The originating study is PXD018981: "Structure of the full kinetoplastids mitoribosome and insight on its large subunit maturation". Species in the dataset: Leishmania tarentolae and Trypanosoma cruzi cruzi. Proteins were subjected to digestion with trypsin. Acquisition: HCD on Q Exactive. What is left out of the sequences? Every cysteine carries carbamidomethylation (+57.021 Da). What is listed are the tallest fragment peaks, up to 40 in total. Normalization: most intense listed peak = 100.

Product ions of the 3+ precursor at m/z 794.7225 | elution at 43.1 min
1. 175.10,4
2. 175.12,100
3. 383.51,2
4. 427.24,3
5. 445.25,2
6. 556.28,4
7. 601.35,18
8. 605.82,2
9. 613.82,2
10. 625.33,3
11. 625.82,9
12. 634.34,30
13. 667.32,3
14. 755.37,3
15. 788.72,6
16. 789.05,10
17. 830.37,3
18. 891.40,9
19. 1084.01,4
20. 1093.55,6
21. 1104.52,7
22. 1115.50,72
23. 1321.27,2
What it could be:
1. SGTDESPRLGDGPGSRPDAAQRR (0.60)
Observed mass: 2381.146 Da
Peaks accounted for:
175.12  y1
601.35  y5
605.82  y11^2+
634.34  y12^2+
830.37  b8
1115.50  b11
891.40  b18^2+
1104.52  b22^2+
625.33  y12-H2O^2+
625.82  y12-NH3^2+
788.72  prec-H2O^3+
789.05  prec-NH3^3+